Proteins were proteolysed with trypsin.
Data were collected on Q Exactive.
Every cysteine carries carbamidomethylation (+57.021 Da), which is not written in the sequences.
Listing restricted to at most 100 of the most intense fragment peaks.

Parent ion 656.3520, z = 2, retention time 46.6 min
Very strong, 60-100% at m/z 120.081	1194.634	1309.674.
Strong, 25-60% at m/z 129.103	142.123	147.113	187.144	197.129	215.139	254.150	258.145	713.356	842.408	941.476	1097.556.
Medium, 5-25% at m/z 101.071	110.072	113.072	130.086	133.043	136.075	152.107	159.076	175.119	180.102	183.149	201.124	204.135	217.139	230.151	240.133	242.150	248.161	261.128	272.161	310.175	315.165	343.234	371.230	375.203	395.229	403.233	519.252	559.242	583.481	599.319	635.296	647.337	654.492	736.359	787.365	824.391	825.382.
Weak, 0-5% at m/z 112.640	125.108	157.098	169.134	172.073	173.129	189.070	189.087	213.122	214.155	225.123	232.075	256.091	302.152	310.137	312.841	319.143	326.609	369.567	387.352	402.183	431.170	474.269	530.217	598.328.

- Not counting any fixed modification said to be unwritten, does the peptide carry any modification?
  No, nothing to report.

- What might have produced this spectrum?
  ITGVVENGFFTK (confidence 99%)

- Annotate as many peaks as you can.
  120.08 -> Imm-F, 129.10 -> y1-H2O+, 130.09 -> y1-NH3+, 147.11 -> y1+, 157.10 -> int GV, 159.08 -> int TG, 172.07 -> int NG, 187.14 -> a2+, 197.13 -> b2-H2O+, 215.14 -> b2+, 230.15 -> y2-H2O+, 240.13 -> int TGV-H2O, 248.16 -> y2+, 254.15 -> b3-H2O+, 258.15 -> int TGV, 272.16 -> b3+, 343.23 -> a4+, 371.23 -> b4+, 395.23 -> y3+, 599.32 -> y5+, 713.36 -> y6+, 824.39 -> y7-H2O+, 825.38 -> y7-NH3+, 842.41 -> y7+, 941.48 -> y8+, 1097.56 -> y10+

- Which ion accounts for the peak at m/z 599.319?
  m/z 599.319 is y5+: the last 5 residues (GFFTK), charge 1+.

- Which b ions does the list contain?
  b2, b3 and b4.

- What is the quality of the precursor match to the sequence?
  Compared with the calculated m/z (656.3508), the error amounts to +1.8 ppm.

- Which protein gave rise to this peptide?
  Ribose-5-phosphate isomerase A (rpiA, S6A8V6, Treponema pedis), residues 215 to 226.